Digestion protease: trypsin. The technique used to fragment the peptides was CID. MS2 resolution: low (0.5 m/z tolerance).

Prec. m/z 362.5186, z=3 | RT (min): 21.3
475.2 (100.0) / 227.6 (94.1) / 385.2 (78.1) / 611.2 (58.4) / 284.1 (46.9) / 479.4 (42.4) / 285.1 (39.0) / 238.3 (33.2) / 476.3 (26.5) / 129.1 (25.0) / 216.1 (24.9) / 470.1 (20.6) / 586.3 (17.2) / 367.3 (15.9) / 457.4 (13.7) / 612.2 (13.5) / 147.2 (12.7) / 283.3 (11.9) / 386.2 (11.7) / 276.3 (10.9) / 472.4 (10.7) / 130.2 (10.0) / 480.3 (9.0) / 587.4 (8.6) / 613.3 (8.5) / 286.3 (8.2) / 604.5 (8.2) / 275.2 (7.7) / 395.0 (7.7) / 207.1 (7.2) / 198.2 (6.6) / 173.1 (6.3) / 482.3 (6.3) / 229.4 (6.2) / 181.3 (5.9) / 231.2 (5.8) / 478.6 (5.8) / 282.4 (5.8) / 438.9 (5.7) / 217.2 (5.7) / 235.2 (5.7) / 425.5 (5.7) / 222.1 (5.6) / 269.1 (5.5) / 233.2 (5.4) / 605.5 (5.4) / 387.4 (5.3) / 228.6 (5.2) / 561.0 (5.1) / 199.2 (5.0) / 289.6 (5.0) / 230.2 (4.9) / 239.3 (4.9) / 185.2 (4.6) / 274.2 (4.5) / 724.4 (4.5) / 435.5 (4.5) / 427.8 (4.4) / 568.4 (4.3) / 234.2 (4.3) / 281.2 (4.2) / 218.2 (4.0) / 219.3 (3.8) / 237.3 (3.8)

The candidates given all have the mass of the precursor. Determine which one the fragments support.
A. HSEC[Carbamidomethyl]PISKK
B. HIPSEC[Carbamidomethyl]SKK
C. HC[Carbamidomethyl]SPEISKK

C (HC[Carbamidomethyl]SPEISKK). Matched b and y fragment ions: 9 for A, 8 for B and 12 for C.

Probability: 0.99
Peaks accounted for:
  129.1 y1-H2O
  147.2 y1
  238.3 y4 2+
  275.2 y2
  367.3 b3-H2O
  385.2 b3
  386.2 b3 M+1
  470.1 b8 2+
  482.3 b4
  604.5 y5
  611.2 b5
  612.2 b5 M+1
  724.4 b6